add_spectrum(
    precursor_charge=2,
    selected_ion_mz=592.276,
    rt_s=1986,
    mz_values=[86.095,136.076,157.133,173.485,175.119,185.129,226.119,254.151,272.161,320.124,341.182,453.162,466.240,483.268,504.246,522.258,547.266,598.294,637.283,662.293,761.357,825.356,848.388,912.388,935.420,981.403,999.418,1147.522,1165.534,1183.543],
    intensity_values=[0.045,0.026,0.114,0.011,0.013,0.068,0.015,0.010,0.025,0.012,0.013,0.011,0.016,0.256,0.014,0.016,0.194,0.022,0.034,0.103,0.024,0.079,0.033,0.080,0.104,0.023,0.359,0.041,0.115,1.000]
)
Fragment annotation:
175.119 → y1
547.266 → y4
662.293 → y5
825.356 → y6
912.388 → y7
999.418 → y8
185.129 → b2
272.161 → b3
522.258 → b5
637.283 → b6
483.268 → y4-CH4SO
598.294 → y5-CH4SO
761.357 → y6-CH4SO
848.388 → y7-CH4SO
935.420 → y8-CH4SO
981.403 → y8-H2O
254.151 → b3-H2O
341.182 → b4-H2O
504.246 → b5-H2O
157.133 → a2
1183.543 → precursor
226.119 → internal PQ
453.162 → internal SSYD
86.095 → immonium L/I
136.076 → immonium Y
Peptide call: ALSSYDPQM[+15.9949]R 99%
Modifications: oxidation on M9
Chemical formula: C49H78N14O18S
Calculated monoisotopic mass: 1182.5339 Da
Explained intensity: 93%
Backbone bonds with an ion: 6 of 9
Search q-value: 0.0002
Source protein: Nucleolar pre-ribosomal-associated protein 1 (URB1, O60287)
Position in protein: 1674-1683
Species: Homo sapiens

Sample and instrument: The specimen is from Homo sapiens. Experimental condition: run type: fraction series; strain: SK-N-MC expressing HLA-A*02:01; material: cells; health: Ewing sarcoma; treatment: untreated; extract: HLA class I peptides (bb7.2 immunoprecipitation); fraction: 4. The peptides under study were measured in the absence of a protease digestion step. The experiment used Orbitrap Fusion as its mass spectrometer.